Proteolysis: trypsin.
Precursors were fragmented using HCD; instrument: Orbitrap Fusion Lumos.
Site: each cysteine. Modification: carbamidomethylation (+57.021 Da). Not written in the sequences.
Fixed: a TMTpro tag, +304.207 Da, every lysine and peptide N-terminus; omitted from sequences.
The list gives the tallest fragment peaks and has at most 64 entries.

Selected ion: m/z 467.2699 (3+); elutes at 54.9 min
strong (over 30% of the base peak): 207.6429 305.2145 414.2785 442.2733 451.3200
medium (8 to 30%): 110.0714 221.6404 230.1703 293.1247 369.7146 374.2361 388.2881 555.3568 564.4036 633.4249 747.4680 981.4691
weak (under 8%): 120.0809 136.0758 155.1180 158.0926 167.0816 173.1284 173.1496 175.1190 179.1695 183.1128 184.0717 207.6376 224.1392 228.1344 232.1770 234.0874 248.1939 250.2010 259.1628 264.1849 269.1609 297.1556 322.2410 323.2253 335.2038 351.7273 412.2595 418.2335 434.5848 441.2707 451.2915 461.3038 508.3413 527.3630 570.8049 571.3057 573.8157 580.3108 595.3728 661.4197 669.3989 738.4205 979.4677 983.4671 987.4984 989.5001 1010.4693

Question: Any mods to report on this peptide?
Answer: Yes; phosphorylation on S3.

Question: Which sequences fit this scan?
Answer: HIS[Phospho]IGGK (90%)

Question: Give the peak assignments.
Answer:
451.3200 y(1)
508.3413 y(2)
442.2733 b(1)
221.6404 b(1)^2
555.3568 b(2)
661.4197 y(4)-NH3
747.4680 y(5)-H3PO4
374.2361 y(5)-H3PO4^2
414.2785 a(1)
527.3630 a(2)
228.1344 internal-IGG
110.0714 imm H
305.2145 intact tag

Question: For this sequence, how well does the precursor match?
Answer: The calculated m/z is 467.2700, so the error is -0.2 ppm.

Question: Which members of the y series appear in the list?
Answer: y1 and y2.